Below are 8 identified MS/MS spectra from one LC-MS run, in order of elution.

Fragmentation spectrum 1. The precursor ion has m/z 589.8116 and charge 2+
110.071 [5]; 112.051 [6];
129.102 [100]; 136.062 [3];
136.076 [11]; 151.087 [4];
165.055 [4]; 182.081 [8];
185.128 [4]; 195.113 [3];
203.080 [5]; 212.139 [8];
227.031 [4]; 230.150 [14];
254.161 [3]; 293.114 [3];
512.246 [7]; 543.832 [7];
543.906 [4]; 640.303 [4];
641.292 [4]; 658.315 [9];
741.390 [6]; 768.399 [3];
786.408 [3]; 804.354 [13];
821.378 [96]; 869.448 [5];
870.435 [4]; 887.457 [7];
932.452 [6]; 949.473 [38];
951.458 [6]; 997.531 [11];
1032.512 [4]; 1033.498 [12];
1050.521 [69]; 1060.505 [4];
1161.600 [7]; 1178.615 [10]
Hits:
- KTKPREEQY (99%)
Identified fragments: 136.076 = Y immonium, 182.081 = y1, 212.139 = b2-18, 230.150 = b2, 254.161 = int(PR), 293.114 = y2-17, 512.246 = int(PREE), 640.303 = int(PREEQ), 804.354 = y6-17, 821.378 = y6, 932.452 = y7-17, 949.473 = y7, 1032.512 = y8-18, 1033.498 = y8-17, 1050.521 = y8, 1178.615 = precursor

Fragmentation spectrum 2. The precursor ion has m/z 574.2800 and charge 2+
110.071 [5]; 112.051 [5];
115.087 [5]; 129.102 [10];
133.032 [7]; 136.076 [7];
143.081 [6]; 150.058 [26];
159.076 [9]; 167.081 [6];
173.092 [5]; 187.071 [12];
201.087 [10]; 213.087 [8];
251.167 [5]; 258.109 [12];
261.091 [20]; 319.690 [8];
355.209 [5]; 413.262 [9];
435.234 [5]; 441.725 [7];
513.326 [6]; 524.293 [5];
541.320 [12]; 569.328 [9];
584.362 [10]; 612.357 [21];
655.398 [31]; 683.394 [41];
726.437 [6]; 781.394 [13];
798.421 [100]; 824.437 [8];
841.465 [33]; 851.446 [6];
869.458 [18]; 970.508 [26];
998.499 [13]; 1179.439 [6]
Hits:
- RQKQAADAEM (99%)
Identified fragments: 115.087 = int(AA-28), 143.081 = int(AA), 150.058 = y1, 159.076 = int(AD-28), 173.092 = int(AE-28), 187.071 = int(AD), 201.087 = int(AE), 258.109 = int(AAD), 261.091 = y2-18, 413.262 = b3, 435.234 = b8^2, 513.326 = a4, 524.293 = b4-17, 541.320 = b4, 584.362 = a5, 612.357 = b5, 655.398 = a6, 683.394 = b6, 781.394 = b7-17, 798.421 = b7, 841.465 = a8, 851.446 = b8-18, 869.458 = b8, 970.508 = a9, 998.499 = b9

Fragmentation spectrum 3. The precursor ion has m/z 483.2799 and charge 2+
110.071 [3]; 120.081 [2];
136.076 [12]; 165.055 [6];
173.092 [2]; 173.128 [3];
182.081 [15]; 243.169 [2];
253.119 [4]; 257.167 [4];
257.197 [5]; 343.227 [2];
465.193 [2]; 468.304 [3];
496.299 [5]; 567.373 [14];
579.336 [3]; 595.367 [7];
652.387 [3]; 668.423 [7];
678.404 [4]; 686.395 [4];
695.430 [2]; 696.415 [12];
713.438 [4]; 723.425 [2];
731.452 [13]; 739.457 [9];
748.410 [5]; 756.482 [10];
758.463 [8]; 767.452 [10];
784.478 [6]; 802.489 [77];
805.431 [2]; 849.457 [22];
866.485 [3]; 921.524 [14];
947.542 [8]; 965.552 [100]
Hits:
- VTRRVTAY (99%)
Identified fragments: 136.076 = Y immonium, 173.128 = a2, 182.081 = y1, 253.119 = y2, 257.167 = b4^2, 496.299 = b4-17, 595.367 = b5-17, 695.430 = b6-18, 696.415 = b6-17, 713.438 = b6, 748.410 = y6-17, 756.482 = a7, 767.452 = b7-17, 784.478 = b7, 849.457 = y7-17, 866.485 = y7, 965.552 = precursor

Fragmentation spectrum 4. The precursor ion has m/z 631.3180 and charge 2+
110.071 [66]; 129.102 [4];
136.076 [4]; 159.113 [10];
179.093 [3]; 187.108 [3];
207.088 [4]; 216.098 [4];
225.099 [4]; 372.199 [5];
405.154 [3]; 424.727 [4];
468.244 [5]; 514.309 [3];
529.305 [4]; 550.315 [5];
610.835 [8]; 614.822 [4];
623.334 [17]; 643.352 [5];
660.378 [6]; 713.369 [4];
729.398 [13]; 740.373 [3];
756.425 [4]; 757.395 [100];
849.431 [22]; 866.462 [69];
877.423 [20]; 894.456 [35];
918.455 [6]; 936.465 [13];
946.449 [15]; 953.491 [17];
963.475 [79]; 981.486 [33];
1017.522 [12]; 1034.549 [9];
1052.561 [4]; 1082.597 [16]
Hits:
- SQRAVTNHSVY (99%)
Identified fragments: 110.071 = H immonium, 136.076 = Y immonium, 159.113 = int(SV-28), 187.108 = int(SV), 207.088 = int(HS-18), 216.098 = b2, 225.099 = int(HS), 372.199 = b3, 643.352 = b6, 729.398 = a7, 740.373 = b7-17, 757.395 = b7, 866.462 = a8, 877.423 = b8-17, 894.456 = b8, 953.491 = a9, 963.475 = b9-18, 981.486 = b9

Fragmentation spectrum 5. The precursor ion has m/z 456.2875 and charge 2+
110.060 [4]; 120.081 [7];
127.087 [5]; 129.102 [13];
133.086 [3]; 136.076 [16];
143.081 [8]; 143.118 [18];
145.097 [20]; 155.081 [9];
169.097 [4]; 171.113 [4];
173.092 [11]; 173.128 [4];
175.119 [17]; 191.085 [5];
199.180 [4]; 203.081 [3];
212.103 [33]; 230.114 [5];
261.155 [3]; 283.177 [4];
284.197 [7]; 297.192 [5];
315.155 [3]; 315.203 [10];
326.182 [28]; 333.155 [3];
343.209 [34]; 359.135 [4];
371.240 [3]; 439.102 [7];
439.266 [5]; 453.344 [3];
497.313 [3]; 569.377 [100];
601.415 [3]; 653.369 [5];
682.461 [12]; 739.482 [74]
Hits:
- ATGIILPAR (99%)
Identified fragments: 143.118 = int(GI-28), 145.097 = a2, 155.081 = b2-18, 169.097 = int(PA), 171.113 = int(GI), 173.092 = b2, 175.119 = y1, 212.103 = b3-18, 230.114 = b3, 284.197 = int(GII), 326.182 = y3-17, 343.209 = y3, 439.266 = y4-17, 682.461 = y6, 739.482 = y7

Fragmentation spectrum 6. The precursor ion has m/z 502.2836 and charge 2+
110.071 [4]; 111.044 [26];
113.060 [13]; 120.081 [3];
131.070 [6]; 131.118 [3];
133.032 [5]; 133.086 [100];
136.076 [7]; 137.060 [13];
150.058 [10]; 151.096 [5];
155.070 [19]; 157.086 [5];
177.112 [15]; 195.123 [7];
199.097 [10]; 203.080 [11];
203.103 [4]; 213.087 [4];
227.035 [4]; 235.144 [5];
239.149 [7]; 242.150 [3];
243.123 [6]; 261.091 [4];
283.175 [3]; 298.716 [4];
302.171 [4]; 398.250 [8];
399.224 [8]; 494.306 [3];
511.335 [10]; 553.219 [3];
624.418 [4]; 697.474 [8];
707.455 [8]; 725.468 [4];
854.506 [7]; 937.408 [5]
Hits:
- IQRLITEM (99%)
Identified fragments: 150.058 = y1, 242.150 = b2, 261.091 = y2-18, 398.250 = b3, 494.306 = b4-17, 511.335 = b4, 624.418 = b5, 697.474 = a6, 707.455 = b6-18, 725.468 = b6, 854.506 = b7

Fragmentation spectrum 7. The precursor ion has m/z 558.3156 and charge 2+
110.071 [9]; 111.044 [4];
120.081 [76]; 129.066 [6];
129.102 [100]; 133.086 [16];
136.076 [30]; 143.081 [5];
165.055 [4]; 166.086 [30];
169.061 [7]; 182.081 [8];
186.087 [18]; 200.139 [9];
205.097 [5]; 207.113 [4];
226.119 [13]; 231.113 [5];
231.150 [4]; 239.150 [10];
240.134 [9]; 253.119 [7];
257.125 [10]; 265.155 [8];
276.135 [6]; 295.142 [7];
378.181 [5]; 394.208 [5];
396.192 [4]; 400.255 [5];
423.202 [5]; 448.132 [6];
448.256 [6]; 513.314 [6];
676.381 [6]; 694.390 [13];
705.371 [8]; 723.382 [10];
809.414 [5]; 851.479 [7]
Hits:
- KQFFTAKVF (90%)
Identified fragments: 120.081 = F immonium, 166.086 = y1, 239.150 = b2-18, 240.134 = b2-17, 265.155 = y2, 378.181 = int(FFT-18), 396.192 = int(FFT), 400.255 = int(TAKV), 423.202 = int(QFF), 448.256 = int(FTAK), 694.390 = y6-18, 705.371 = b6-18, 723.382 = b6, 851.479 = b7

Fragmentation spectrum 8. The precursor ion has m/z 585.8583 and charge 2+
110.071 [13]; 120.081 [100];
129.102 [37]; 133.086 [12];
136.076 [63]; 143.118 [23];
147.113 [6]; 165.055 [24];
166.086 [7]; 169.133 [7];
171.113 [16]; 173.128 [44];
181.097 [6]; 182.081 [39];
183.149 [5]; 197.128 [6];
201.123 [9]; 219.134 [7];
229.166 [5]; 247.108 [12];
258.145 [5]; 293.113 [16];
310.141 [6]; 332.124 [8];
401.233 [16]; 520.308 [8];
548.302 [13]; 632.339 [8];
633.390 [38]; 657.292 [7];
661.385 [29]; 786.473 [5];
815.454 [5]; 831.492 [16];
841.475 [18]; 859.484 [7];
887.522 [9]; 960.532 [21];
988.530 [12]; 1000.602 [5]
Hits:
- AVLTALDVLQK (90%)
Identified fragments: 129.102 = y1-18, 143.118 = a2, 147.113 = y1, 171.113 = b2, 258.145 = y2-17, 786.473 = y7, 887.522 = y8, 1000.602 = y9

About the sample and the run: The sample was sourced from Homo sapiens. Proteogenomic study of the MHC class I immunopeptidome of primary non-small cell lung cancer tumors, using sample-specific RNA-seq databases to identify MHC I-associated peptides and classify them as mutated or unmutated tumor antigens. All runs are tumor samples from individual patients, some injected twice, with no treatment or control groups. Sample details: material: lung tumor tissue; clinical group: non-small cell lung carcinoma; extract: MHC class I immunoprecipitation (W6/32), eluted peptides. Sample preparation did not include digestion with a protease. Data were collected on orbitrap.